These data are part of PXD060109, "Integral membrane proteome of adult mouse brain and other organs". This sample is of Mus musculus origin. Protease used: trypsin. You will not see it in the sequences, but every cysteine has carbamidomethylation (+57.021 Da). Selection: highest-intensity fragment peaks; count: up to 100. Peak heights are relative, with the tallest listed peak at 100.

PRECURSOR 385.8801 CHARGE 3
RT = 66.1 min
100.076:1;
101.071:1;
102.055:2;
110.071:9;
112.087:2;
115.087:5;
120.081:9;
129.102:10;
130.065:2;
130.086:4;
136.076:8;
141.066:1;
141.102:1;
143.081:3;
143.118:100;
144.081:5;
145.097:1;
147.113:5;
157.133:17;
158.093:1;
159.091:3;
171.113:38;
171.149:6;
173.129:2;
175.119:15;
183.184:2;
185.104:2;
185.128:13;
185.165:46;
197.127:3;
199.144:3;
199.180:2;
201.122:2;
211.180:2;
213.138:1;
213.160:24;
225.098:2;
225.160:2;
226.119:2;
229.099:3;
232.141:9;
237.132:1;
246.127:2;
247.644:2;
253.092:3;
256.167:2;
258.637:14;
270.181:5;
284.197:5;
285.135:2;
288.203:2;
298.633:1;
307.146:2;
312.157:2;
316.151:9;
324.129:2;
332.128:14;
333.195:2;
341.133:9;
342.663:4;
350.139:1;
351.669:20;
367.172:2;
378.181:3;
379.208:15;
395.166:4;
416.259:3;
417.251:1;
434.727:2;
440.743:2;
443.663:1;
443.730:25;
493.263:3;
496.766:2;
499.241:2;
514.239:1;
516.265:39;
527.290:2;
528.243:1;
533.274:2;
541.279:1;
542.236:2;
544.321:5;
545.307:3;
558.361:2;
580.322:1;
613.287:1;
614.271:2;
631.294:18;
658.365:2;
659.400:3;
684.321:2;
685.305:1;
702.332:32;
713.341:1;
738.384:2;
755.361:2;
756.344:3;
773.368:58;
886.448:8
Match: AVVLAAN(+0.98)HFGR
Confidence in the match: confident, 99%
Could also be: nothing close
PTMs: deamidation on N7; Error: -1.0 ppm; Explained intensity: 78%; Bonds covered: 9 of 10; Source protein: NAD(P) transhydrogenase, mitochondrial (Nnt, Q61941); Protein's organism: Mus musculus; Observed mass: 1154.618 Da
Peak identities:
mz,ion
143.118,a2
773.368,y7
185.165,int VL-28
516.265,y4
171.113,b2
702.332,y6
443.730,y8(2+)
213.160,int VL
351.669,y6(2+)
631.294,y5
157.133,int LA-28
379.208,y3
175.119,y1
258.637,y4(2+)
185.128,int LA
316.151,y5(2+)
232.141,y2
110.071,immonium H
120.081,immonium F
886.448,y8
171.149,int VV-28
115.087,int AA-28
270.181,b3
284.197,int VLA
395.166,int AAN(+0.98)H
253.092,int N(+0.98)H
143.081,int AA
493.263,y9(2+)
756.344,y7-17
199.144,int VV
324.129,int AN(+0.98)H
256.167,int LAA
285.135,int HF
225.098,int N(+0.98)H-28
112.087,immonium R-17
614.271,y5-17
499.241,y4-17
158.093,y1-17
685.305,y6-17